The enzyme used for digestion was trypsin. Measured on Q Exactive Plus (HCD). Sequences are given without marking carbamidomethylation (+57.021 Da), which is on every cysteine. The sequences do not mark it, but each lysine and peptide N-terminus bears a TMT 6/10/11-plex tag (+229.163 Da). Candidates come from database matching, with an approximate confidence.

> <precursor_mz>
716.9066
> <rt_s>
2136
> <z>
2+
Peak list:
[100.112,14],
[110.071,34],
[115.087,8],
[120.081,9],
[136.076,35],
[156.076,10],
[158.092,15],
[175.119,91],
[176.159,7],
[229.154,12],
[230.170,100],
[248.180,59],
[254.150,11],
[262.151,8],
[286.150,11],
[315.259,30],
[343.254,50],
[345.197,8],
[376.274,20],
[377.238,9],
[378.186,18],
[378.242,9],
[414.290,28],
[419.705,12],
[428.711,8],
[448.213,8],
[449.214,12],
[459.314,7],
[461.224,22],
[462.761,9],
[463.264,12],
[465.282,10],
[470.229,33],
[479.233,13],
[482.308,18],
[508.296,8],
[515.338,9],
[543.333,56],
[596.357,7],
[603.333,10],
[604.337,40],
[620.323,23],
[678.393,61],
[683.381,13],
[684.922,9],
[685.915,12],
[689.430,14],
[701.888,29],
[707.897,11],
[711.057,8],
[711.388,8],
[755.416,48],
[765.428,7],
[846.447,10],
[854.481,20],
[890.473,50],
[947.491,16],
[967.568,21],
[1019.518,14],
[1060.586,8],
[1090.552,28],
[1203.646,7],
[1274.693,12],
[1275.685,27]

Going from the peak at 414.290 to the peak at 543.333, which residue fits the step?
Between the peaks lies a gap of 129.043, matching glutamate (E), for which the residue mass is 129.043.

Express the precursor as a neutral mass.
1431.799 Da, the result of (m/z minus 1.00728) times 2.

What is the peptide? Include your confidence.
LAEPDVIYGAR
Confidence: confident, 99%

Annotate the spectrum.
175.119 (y1), 678.393 (y6), 890.473 (y8), 1019.518 (y9), 1090.552 (y10), 343.254 (b1), 414.290 (b2), 543.333 (b3), 755.416 (b5), 854.481 (b6), 967.568 (b7), 158.092 (y1-NH3), 286.150 (y3-NH3), 449.214 (y4-NH3), 315.259 (a1), 515.338 (a3), 707.897 (prec-H2O++), 136.076 (Imm-Y), 230.170 (intact tag)

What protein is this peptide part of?
Glutamine--fructose-6-phosphate aminotransferase [isomerizing] (glmS, A0ABX6NHY8), residues 174 to 184.

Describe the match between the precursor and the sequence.
Calculated m/z 716.9035 implies an error of +4.3 ppm.

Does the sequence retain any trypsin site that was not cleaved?
Missed cleavages: none.

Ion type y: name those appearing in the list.
y1, y6, y8, y9 and y10.